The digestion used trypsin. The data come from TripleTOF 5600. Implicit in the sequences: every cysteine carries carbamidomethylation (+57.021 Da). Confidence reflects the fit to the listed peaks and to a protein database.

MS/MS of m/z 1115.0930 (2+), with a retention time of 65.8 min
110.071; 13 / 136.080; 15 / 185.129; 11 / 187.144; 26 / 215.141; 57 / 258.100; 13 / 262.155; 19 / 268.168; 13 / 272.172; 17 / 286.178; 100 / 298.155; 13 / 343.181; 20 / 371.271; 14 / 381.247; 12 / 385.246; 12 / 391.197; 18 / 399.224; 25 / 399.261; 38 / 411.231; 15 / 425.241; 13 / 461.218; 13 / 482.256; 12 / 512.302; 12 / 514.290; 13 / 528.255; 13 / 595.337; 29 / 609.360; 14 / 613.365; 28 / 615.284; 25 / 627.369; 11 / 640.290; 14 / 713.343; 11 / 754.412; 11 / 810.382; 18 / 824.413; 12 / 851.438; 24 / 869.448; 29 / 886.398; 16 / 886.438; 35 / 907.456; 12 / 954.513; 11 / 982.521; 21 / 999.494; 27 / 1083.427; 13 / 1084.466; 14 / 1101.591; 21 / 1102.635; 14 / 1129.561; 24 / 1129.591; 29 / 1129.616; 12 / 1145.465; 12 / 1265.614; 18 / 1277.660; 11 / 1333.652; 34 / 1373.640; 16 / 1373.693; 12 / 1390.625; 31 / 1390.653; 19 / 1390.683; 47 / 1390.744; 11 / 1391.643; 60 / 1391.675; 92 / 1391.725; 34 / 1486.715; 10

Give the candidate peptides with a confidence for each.
TIAIVDLIGGYNIGTISHESR
Estimated confidence: 99%

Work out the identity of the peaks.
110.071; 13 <immonium H> / 136.080; 15 <?> / 185.129; 11 <?> / 187.144; 26 <a(2)> / 215.141; 57 <b(2)> / 258.100; 13 <?> / 262.155; 19 <y(2)> / 268.168; 13 <b(3)-H2O> / 272.172; 17 <?> / 286.178; 100 <b(3)> / 298.155; 13 <?> / 343.181; 20 <?> / 371.271; 14 <?> / 381.247; 12 <b(4)-H2O> / 385.246; 12 <internal-IGTI> / 391.197; 18 <y(3)> / 399.224; 25 <internal-AIVD> / 399.261; 38 <b(4)> / 411.231; 15 <?> / 425.241; 13 <?> / 461.218; 13 <?> / 482.256; 12 <?> / 512.302; 12 <?> / 514.290; 13 <?> / 528.255; 13 <y(4)> / 595.337; 29 <b(6)-H2O> / 609.360; 14 <?> / 613.365; 28 <b(6)> / 615.284; 25 <y(5)> / 627.369; 11 <?> / 640.290; 14 <?> / 713.343; 11 <?> / 754.412; 11 <?> / 810.382; 18 <?> / 824.413; 12 <?> / 851.438; 24 <?> / 869.448; 29 <?> / 886.398; 16 <?> / 886.438; 35 <y(8)> / 907.456; 12 <y(17)-NH3++> / 954.513; 11 <?> / 982.521; 21 <?> / 999.494; 27 <?> / 1083.427; 13 <?> / 1084.466; 14 <?> / 1101.591; 21 <?> / 1102.635; 14 <?> / 1129.561; 24 <?> / 1129.591; 29 <?> / 1129.616; 12 <?> / 1145.465; 12 <?> / 1265.614; 18 <?> / 1277.660; 11 <?> / 1333.652; 34 <y(12)> / 1373.640; 16 <y(13)-NH3> / 1373.693; 12 <?> / 1390.625; 31 <?> / 1390.653; 19 <?> / 1390.683; 47 <y(13)> / 1390.744; 11 <?> / 1391.643; 60 <?> / 1391.675; 92 <?> / 1391.725; 34 <?> / 1486.715; 10 <y(14)-NH3>

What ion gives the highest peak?
The peak at m/z 286.178 is assigned to b(3), which represents the first 3 residues (TIA), charge 1+.

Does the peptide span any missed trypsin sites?
No site was missed.

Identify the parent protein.
Intraflagellar transport protein 172 homolog (Ift172, Q6VH22), residues 467 to 487.

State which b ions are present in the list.
b2, b3, b4 and b6.